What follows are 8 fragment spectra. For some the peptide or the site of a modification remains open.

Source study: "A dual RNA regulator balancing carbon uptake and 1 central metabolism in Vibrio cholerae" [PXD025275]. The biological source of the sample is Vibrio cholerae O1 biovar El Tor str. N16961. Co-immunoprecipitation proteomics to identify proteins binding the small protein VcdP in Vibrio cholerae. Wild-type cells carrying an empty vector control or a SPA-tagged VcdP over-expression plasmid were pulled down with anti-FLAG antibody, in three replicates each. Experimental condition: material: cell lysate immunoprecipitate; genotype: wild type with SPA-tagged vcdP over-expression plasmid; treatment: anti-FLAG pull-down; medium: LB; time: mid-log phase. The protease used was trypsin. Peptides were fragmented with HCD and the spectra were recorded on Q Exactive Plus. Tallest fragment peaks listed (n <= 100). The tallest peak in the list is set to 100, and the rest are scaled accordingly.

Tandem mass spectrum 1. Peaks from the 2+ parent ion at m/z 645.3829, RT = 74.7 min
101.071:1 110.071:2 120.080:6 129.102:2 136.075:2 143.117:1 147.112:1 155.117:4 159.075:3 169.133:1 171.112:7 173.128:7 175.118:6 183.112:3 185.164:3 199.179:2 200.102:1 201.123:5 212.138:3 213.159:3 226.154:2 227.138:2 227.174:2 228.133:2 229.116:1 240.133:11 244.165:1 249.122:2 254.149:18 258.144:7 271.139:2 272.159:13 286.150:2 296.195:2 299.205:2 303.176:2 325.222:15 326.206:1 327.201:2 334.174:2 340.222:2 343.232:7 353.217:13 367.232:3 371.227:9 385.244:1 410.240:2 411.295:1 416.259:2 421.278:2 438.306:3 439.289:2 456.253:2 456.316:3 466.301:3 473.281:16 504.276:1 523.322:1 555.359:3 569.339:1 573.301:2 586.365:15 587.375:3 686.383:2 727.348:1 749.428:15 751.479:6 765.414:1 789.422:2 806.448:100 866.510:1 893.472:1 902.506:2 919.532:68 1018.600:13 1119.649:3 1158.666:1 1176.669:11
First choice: IGTVLGYLGLQR
Confidence: 0.99
Runners-up: none close
PTMs: none
Intensity explained: 80%
Measured neutral mass: 1288.751 Da
Fragment annotation:
175.118,y1
303.176,y2
416.259,y3
473.281,y4
586.365,y5
749.428,y6
806.448,y7
919.532,y8
1018.600,y9
1119.649,y10
1176.669,y11
171.112,b2
272.159,b3
371.227,b4
286.150,y2-17
456.253,y4-17
569.339,y5-17
789.422,y7-17
902.506,y8-17
1158.666,y11-18
254.149,b3-18
353.217,b4-18
466.301,b5-18
523.322,b6-18
686.383,b7-18
143.117,a2
244.165,a3
343.232,a4
159.075,int(GT)
173.128,int(TV-28)
183.112,int(TV-18)
185.164,int(VL-28)
201.123,int(TV)
213.159,int(VL)
240.133,int(GTV-18)
258.144,int(GTV)
334.174,int(LGY)
101.071,imm. Q
136.075,imm. Y

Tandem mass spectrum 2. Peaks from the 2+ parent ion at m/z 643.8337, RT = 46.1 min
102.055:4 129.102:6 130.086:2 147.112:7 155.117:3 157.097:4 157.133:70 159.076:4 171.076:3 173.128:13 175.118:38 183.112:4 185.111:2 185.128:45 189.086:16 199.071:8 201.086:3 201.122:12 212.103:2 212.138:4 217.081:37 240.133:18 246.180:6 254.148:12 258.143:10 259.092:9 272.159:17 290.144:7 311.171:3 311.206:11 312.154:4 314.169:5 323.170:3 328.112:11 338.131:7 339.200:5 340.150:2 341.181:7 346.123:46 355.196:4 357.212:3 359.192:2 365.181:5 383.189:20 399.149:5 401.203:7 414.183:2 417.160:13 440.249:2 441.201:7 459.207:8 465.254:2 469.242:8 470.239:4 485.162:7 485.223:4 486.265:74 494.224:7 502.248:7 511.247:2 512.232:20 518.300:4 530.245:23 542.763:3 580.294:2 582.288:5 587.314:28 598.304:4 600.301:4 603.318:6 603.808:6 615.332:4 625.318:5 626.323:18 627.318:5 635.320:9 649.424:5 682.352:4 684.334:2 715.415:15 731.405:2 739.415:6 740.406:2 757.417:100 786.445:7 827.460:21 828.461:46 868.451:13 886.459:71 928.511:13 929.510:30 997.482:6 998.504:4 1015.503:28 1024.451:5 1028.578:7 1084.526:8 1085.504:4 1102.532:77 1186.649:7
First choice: ALSEEIGTPVDR
Confidence: 0.99
Runners-up: none close
PTMs: none
Intensity explained: 70%
Measured neutral mass: 1285.653 Da
Fragment annotation:
175.118,y1
290.144,y2
486.265,y4
587.314,y5
757.417,y7
886.459,y8
1015.503,y9
1102.532,y10
185.128,b2
272.159,b3
401.203,b4
530.245,b5
469.242,y4-17
626.323,y6-18
868.451,y8-18
997.482,y9-18
1084.526,y10-18
1085.504,y10-17
542.763,y10-18^2
254.148,b3-18
383.189,b4-18
512.232,b5-18
625.318,b6-18
157.133,a2
502.248,a5
635.320,precursor-17^2
159.076,int(GT)
173.128,int(LS-28)
183.112,int(LS-18)
189.086,int(SE-28)
199.071,int(SE-18)
201.122,int(LS)
217.081,int(SE)
259.092,int(EE)
312.154,int(PVD)
328.112,int(SEE-18)
346.123,int(SEE)
355.196,int(GTPV)
459.207,int(LSEE)
102.055,imm. E

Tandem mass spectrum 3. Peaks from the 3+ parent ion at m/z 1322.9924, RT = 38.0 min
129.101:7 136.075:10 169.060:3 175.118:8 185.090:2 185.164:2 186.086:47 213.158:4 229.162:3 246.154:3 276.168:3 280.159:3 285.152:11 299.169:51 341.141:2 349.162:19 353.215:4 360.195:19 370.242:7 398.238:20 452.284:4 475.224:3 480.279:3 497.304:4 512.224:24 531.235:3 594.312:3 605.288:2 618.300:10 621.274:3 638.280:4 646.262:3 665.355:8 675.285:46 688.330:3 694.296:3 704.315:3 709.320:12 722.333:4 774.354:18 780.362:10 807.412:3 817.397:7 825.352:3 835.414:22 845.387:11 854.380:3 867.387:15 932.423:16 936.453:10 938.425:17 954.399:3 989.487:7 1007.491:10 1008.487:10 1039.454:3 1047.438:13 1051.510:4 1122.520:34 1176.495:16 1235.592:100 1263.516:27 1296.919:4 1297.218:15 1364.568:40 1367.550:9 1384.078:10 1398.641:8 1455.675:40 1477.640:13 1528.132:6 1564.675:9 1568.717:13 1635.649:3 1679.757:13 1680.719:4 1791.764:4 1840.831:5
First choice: GQLVVNANYQTQVEHIYAVGDVIGYPSLASAAYDQGR
Confidence: 0.90
Runners-up: none close
PTMs: none
Intensity explained: 44%
Measured neutral mass: 3965.955 Da
Fragment annotation:
175.118,y1
360.195,y3
475.224,y4
638.280,y5
709.320,y6
780.362,y7
867.387,y8
938.425,y9
1051.510,y10
1235.592,y12
618.300,y12^2
1455.675,y14
186.086,b2
299.169,b3
398.238,b4
497.304,b5
169.060,b2-17
480.279,b5-17
665.355,b7-17
370.242,a4
185.090,int(PS)
185.164,int(LV-28)
213.158,int(LV)
285.152,int(VNA)
136.075,imm. Y

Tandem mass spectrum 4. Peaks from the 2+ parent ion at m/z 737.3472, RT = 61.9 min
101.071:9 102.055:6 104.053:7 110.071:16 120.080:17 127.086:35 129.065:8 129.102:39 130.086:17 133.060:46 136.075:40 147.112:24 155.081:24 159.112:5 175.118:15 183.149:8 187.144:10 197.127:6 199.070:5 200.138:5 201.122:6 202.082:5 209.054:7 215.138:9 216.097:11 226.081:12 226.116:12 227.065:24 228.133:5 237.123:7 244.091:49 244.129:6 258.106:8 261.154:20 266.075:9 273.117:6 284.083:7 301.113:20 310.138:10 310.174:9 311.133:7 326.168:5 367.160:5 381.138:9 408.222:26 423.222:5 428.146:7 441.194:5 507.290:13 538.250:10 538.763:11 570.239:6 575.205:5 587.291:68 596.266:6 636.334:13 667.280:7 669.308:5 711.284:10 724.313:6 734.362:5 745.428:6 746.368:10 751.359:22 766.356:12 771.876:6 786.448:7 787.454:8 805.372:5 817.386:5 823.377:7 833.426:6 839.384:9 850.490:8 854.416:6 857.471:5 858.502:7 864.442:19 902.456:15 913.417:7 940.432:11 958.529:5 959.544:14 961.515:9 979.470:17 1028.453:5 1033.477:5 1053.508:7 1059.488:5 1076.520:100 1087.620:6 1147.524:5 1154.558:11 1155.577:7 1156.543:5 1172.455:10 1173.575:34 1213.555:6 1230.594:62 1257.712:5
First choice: DQGPPDLDEVFNK
Confidence: 0.99
Runners-up: none close
PTMs: none
Intensity explained: 59%
Measured neutral mass: 1472.680 Da
Fragment annotation:
147.112,y1
261.154,y2
408.222,y3
507.290,y4
636.334,y5
751.359,y6
864.442,y7
979.470,y8
1076.520,y9
538.763,y9^2
1173.575,y10
587.291,y10^2
1230.594,y11
244.091,b2
301.113,b3
129.102,y1-18
130.086,y1-17
244.129,y2-17
1059.488,y9-17
1156.543,y10-17
226.081,b2-18
227.065,b2-17
284.083,b3-17
381.138,b4-17
216.097,a2
273.117,a3
127.086,int(GP-28)
155.081,int(GP)
310.138,int(PPD)
326.168,int(PDL)
367.160,int(GPPD)
423.222,int(PPDL)
441.194,int(PDLD)
538.250,int(PPDLD)
570.239,int(PDLDE)
669.308,int(PDLDEV)
101.071,imm. Q
102.055,imm. E
120.080,imm. F

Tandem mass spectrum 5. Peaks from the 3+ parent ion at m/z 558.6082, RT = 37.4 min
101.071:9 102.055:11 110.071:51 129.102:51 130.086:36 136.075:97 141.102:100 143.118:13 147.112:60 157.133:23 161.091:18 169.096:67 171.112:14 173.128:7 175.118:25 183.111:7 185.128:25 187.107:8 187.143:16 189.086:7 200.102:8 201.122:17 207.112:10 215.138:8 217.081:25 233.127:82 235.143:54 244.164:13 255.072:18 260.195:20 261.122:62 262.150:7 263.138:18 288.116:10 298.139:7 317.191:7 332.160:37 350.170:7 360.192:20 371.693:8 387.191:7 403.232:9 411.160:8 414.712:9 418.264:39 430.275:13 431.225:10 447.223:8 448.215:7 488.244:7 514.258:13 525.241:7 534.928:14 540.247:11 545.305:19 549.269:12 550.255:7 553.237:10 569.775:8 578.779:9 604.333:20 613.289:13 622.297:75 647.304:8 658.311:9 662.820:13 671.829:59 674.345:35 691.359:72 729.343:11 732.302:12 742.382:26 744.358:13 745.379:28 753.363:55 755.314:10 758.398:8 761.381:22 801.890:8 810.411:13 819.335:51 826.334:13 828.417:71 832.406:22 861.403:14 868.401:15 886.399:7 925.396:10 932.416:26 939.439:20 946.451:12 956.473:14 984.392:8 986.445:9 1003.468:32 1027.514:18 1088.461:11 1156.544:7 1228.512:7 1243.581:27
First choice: APYVSEAQHSADGTIK
Confidence: 0.99
Runners-up: none close
PTMs: none
Intensity explained: 68%
Measured neutral mass: 1672.803 Da
Fragment annotation:
147.112,y1
260.195,y2
418.264,y4
604.333,y6
691.359,y7
828.417,y8
414.712,y8^2
956.473,y9
1027.514,y10
514.258,y10^2
1156.544,y11
578.779,y11^2
1243.581,y12
622.297,y12^2
671.829,y13^2
753.363,y14^2
801.890,y15^2
534.928,y15^3
169.096,b2
332.160,b3
431.225,b4
647.304,b6
129.102,y1-18
130.086,y1-17
201.122,y4-17^2
810.411,y8-18
939.439,y9-17
569.775,y11-18^2
613.289,y12-18^2
662.820,y13-18^2
744.358,y14-18^2
141.102,a2
403.232,a4
187.107,int(VS)
187.143,int(TI-28)
189.086,int(SE-28)
200.102,int(AQ)
215.138,int(TI)
217.081,int(SE)
233.127,int(PY-28)
235.143,int(YV-28)
261.122,int(PY)
263.138,int(YV)
288.116,int(SEA)
350.170,int(YVS)
360.192,int(PYV)
411.160,int(HSAD)
447.223,int(PYVS)
101.071,imm. Q
102.055,imm. E
110.071,imm. H
136.075,imm. Y

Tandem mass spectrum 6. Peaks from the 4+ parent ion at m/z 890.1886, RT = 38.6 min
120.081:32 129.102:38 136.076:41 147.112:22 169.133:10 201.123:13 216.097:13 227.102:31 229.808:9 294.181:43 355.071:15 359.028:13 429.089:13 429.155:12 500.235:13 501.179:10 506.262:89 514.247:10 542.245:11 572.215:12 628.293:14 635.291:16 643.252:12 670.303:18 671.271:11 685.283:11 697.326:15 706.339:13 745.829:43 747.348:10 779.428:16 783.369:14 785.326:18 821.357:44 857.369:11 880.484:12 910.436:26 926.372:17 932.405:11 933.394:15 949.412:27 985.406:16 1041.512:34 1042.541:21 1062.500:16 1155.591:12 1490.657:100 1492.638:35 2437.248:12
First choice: ADIEAQGGSVLLLSGGDINTGVPESDLQDAEPDFK
Confidence: 0.90
Runners-up: none close
PTMs: none
Intensity explained: 62%
Measured neutral mass: 3556.725 Da
Fragment annotation:
147.112,y1
294.181,y2
506.262,y4
635.291,y5
706.339,y6
821.357,y7
949.412,y8
1062.500,y9
1490.657,y13
745.829,y13^2
500.235,b5
628.293,b6
1041.512,b11
129.102,y1-18
932.405,y8-17
910.436,b10-18
201.123,int(LS)
216.097,int(NT)
227.102,int(PE)
542.245,int(PESDL)
670.303,int(PESDLQ)
120.081,imm. F

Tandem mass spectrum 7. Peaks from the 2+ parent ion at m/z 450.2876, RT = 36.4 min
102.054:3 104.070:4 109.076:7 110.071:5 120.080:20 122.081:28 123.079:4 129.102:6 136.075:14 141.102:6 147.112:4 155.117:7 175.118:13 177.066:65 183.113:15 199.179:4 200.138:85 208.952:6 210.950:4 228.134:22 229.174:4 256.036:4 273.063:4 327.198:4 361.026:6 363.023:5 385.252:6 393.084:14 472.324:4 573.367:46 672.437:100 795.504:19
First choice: VQVSVLVR
Confidence: 0.75
Runners-up: none of these [0.25]
Measured neutral mass: 898.561 Da
Fragment annotation:
175.118,y1
573.367,y5
672.437,y6
228.134,b2
327.198,b3
200.138,a2

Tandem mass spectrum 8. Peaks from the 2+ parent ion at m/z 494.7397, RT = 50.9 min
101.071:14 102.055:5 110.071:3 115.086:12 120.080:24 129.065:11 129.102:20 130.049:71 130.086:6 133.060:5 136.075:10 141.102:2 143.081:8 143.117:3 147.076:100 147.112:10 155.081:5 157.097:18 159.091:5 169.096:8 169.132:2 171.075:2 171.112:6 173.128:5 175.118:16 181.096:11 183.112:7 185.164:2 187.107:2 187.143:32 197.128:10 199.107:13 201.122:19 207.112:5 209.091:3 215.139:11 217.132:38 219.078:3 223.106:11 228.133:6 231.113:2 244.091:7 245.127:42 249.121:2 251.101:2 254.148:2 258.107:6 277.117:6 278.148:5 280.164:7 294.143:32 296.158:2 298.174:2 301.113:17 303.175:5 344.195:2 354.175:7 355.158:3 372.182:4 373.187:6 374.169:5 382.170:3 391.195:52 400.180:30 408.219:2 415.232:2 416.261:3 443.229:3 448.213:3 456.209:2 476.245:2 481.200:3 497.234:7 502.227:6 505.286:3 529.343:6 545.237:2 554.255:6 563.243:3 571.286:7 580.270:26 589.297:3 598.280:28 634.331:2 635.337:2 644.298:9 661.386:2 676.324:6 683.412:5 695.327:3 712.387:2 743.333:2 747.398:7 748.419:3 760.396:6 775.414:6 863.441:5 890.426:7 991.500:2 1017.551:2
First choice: VGAGDPTPFQ
Confidence: 0.99
Runners-up: none close
PTMs: none
Intensity explained: 63%
Measured neutral mass: 987.465 Da
Fragment annotation:
147.076,y1
294.143,y2
391.195,y3
589.297,y5
157.097,b2
228.133,b3
400.180,b5
497.234,b6
598.280,b7
695.327,b8
129.065,y1-18
130.049,y1-17
277.117,y2-17
373.187,y3-18
374.169,y3-17
571.286,y5-18
743.333,y7-18
382.170,b5-18
580.270,b7-18
129.102,a2
171.112,int(PT-28)
181.096,int(PT-18)
199.107,int(PT)
217.132,int(PF-28)
244.091,int(AGD)
245.127,int(PF)
278.148,int(PTP-18)
296.158,int(PTP)
301.113,int(GAGD)
443.229,int(PTPF)
101.071,imm. Q
120.080,imm. F